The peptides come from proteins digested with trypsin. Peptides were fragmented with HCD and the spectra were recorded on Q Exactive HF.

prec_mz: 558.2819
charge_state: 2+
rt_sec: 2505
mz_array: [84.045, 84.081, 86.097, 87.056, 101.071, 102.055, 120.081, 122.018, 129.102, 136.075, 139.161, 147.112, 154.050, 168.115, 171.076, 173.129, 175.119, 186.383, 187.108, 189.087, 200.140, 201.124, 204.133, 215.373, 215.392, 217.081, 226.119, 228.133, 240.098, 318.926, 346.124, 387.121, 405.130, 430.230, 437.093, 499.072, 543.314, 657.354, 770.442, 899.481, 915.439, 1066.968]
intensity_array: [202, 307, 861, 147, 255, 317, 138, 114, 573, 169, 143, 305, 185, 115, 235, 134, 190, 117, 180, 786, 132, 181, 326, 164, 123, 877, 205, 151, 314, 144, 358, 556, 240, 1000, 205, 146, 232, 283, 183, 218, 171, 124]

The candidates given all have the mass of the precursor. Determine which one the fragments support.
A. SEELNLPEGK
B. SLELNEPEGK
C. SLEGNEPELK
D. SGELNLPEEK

Option A, SEELNLPEGK. The b and y ion matches total 9 for A, 5 for B, 3 for C and 1 for D.

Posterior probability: 0.99
What each peak is:
147.112,y1
204.133,y2
430.230,y4
543.314,y5
657.354,y6
770.442,y7
899.481,y8
217.081,b2
346.124,b3
129.102,y1-H2O
187.108,y2-NH3
189.087,a2
200.140,LN-CO internal
228.133,LN internal
84.045,immonium E-H2O
84.081,immonium K-NH3
86.097,immonium L/I
87.056,immonium N
102.055,immonium E